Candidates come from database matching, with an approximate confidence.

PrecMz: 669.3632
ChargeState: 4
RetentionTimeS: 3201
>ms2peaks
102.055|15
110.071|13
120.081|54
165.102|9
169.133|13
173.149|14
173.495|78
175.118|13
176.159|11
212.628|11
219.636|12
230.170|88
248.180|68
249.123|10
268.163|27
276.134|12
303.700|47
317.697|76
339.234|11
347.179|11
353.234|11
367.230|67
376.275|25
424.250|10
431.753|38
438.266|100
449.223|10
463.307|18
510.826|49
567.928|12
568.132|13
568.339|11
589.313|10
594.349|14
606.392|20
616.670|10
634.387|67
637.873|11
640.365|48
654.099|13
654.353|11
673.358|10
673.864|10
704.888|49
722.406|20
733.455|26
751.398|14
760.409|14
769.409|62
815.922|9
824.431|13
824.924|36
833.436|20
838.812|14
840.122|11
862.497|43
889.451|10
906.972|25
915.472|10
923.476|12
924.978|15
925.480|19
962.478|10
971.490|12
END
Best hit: (+229.16)-HAPVVEFQEEGSDK(+229.16)K(+229.16)GTE
Probability correct: 99%
Formula: C109[13C]12H191N26[15N]3O38 | Theoretical neutral mass: 2673.4218 Da | Precursor mass error: +0.7 ppm | Matched intensity: 62%
Peaks accounted for:
510.826  y5²⁺
568.339  y6²⁺ +D
640.365  y8²⁺ +GS
704.888  y9²⁺ +E
769.409  y10²⁺ +E
833.436  y11²⁺ +Q
906.972  y12²⁺ +F
971.490  y13²⁺ +E
367.230  b1 +(+229.16)-H
438.266  b2 +A
219.636  b2²⁺
268.163  b3²⁺ +P
634.387  b4 +V
317.697  b4²⁺
733.455  b5 +V
862.497  b6 +E
431.753  b6²⁺
760.409  y10-H2O²⁺
824.431  y11-H2O²⁺
824.924  y11-NH3²⁺
339.234  a1
606.392  a4
276.134  int. FQ
102.055  imm E
110.071  imm H
120.081  imm F
230.170  cleaved tag

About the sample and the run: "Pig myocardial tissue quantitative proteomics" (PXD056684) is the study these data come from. Source organism: Sus scrofa domesticus. Proteins were cut into peptides with trypsin. Fragmentation was carried out by HCD, with Orbitrap Fusion as the instrument.